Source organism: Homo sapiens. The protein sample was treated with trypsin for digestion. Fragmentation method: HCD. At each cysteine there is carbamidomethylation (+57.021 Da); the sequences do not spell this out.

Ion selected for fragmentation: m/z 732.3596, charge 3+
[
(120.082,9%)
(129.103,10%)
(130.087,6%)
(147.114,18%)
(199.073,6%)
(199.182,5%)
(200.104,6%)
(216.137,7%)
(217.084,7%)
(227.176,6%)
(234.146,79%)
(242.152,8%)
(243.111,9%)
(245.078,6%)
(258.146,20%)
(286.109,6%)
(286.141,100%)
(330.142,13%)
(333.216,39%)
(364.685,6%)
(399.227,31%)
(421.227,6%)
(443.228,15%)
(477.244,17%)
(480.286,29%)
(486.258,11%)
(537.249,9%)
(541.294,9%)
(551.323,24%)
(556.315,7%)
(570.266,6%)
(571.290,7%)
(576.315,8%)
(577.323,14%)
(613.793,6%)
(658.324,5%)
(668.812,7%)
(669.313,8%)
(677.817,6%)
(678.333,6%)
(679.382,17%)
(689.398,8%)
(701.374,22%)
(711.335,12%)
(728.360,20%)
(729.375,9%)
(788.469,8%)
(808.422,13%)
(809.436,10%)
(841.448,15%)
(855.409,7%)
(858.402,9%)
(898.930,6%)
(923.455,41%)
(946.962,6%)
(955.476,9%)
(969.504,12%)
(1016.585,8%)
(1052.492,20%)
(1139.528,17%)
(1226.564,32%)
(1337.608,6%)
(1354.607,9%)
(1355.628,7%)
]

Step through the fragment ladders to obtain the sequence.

For precursor m/z 732.3596 and charge 3+: neutral mass 2194.057 Da.

y-ion ladder, read starting at the C-terminus, from H2O plus a proton (19.018):
y1 147.114: +128.096 = K
y2 234.146: +87.032 = S
y3 333.216: +99.070 = V
y4 480.286: +147.070 = F
y5 551.323: +71.037 = A
y6 679.382: +128.059 = Q
y7 808.422: +129.040 = E
y8 923.455: +115.033 = D
y9 1052.492: +129.037 = E
y10 1139.528: +87.036 = S
y11 1226.564: +87.036 = S
y12 1354.607: +128.043 = Q
Interval from the last y ion to the full peptide (MH+): 840.46 = an open gap

Reading the b ions from the N-terminus, with a proton (1.007) as the start:
b(n) 286.141: +285.134 = a gap that could be E + R, or V + W
b(n) 399.227: +113.086 = L/I
b(n) 486.258: +87.031 = S
b(n) 728.360: +242.102 = a gap that could be N + Q
b(n) 841.448: +113.088 = L/I
b(n) 969.504: +128.056 = Q

That gives (285.134 Da)LS(242.102 Da)LQSSEDEQAFVSK; these steps do not settle the rest. Any L could be I.

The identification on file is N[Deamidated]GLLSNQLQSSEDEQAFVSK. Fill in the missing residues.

N[Deamidated]GL accounts for the 285.134 gap (calc. 285.132).
NQ accounts for the 242.102 gap (calc. 242.102).
Total: 2194.039 Da calculated, 2194.057 Da from the precursor.

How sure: secure, 99%
Peak identities: 147.114 -> y(1), 234.146 -> y(2), 333.216 -> y(3), 480.286 -> y(4), 551.323 -> y(5), 679.382 -> y(6), 808.422 -> y(7), 923.455 -> y(8), 1052.492 -> y(9), 1139.528 -> y(10), 570.266 -> y(10)^2+, 1226.564 -> y(11), 613.793 -> y(11)^2+, 1354.607 -> y(12), 677.817 -> y(12)^2+, 855.409 -> y(15)^2+, 898.930 -> y(16)^2+, 955.476 -> y(17)^2+, 286.141 -> b(3), 399.227 -> b(4), 486.258 -> b(5), 728.360 -> b(7), 841.448 -> b(8), 969.504 -> b(9), 129.103 -> y(1)-H2O, 130.087 -> y(1)-NH3, 216.137 -> y(2)-H2O, 1337.608 -> y(12)-NH3, 668.812 -> y(12)-H2O^2+, 946.962 -> y(17)-NH3^2+, 711.335 -> b(7)-NH3, 258.146 -> a(3), 199.073 -> int SE-H2O, 199.182 -> int LL-CO, 200.104 -> int QA, 217.084 -> int SE, 227.176 -> int LL, 242.152 -> int QL, 243.111 -> int NQ, 245.078 -> int ED, 330.142 -> int SNQ, 443.228 -> int LSNQ, 120.082 -> immonium F, 669.313 -> y(12)-H2O^2+ M+1